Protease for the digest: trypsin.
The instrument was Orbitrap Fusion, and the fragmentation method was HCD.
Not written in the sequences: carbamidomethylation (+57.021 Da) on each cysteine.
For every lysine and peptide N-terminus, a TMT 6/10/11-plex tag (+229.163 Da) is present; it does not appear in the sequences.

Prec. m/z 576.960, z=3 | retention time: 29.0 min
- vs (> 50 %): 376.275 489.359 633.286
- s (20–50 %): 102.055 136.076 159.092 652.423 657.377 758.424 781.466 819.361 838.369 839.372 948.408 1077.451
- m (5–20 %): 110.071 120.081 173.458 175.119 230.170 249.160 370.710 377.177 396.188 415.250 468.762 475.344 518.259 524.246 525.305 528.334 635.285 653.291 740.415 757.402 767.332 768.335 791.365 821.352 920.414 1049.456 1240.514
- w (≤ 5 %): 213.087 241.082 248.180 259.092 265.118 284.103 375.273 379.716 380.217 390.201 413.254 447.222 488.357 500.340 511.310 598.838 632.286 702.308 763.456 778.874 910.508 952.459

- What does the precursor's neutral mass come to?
  In daltons, 1727.858, from (m/z − 1.00728) × 3.

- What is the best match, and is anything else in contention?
  CGADWEEYIK
P(correct): 99%

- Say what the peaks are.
  102.06 [immonium E], 136.08 [immonium Y], 159.09 [immonium W], 230.17 [whole tag], 241.08 [EE-H2O internal], 259.09 [EE internal], 376.28 [y1], 390.20 [b1], 447.22 [b2], 489.36 [y2], 518.26 [b3], 633.29 [b4], 652.42 [y3], 763.46 [y4-H2O], 781.47 [y4], 791.37 [a5], 819.36 [b5], 910.51 [y5], 920.41 [a6], 948.41 [b6], 1049.46 [a7], 1077.45 [b7], 1240.51 [b8]